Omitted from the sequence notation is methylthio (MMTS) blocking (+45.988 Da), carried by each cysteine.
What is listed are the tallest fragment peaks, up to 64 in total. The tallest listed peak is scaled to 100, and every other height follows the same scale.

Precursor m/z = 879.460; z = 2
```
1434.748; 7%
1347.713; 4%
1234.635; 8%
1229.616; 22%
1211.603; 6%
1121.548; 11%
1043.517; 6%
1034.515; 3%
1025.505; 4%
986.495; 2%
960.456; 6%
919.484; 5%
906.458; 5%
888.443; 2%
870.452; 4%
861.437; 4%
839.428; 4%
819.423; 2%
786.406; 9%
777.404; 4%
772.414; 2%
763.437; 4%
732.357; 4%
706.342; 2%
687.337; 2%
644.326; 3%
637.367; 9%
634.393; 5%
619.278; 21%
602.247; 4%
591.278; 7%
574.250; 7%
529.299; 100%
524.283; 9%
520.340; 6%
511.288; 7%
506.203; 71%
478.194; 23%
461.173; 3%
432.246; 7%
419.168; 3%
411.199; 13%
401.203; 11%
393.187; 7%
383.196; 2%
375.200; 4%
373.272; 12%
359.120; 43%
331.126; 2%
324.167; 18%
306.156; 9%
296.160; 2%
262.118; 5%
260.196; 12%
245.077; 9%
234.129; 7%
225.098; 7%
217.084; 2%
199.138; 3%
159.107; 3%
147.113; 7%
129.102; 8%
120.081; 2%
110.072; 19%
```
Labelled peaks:
m/z 147.113: y1
m/z 432.246: y4
m/z 529.299: y5
m/z 644.326: y6
m/z 772.414: y7
m/z 919.484: y8
m/z 1034.515: y9
m/z 1121.548: y10
m/z 1234.635: y11
m/z 1347.713: y12
m/z 1434.748: y13
m/z 786.406: y14²⁺
m/z 324.167: b3
m/z 411.199: b4
m/z 524.283: b5
m/z 637.367: b6
m/z 839.428: b8
m/z 986.495: b9
m/z 1229.616: b11
m/z 129.102: y1-H2O
m/z 511.288: y5-H2O
m/z 777.404: y14-H2O²⁺
m/z 306.156: b3-H2O
m/z 393.187: b4-H2O
m/z 1211.603: b11-H2O
m/z 870.452: prec-H2O²⁺
m/z 225.098: int HS
m/z 296.160: int PPT
m/z 110.072: imm. H
m/z 120.081: imm. F
Proposed sequence: SVHSLISDFKDPPTSK
Est. probability: 99%
Intensity explained: 51%
Bonds covered: 12 of 15
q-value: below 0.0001
Source protein: Syntaxin-binding protein 1 (STXBP1, Q6R748)
Protein's organism: Gallus gallus
Residues whose order the peaks leave open: S1-V2, P13-S15

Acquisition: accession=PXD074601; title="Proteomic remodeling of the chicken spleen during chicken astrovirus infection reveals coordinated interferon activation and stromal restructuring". This sample is of Gallus gallus origin. Conditions of this sample: strain: specific-pathogen-free White Leghorn; material: spleen; time: 4 days post-infection. The proteins were cleaved with trypsin. What were the spectra measured on? Q Exactive.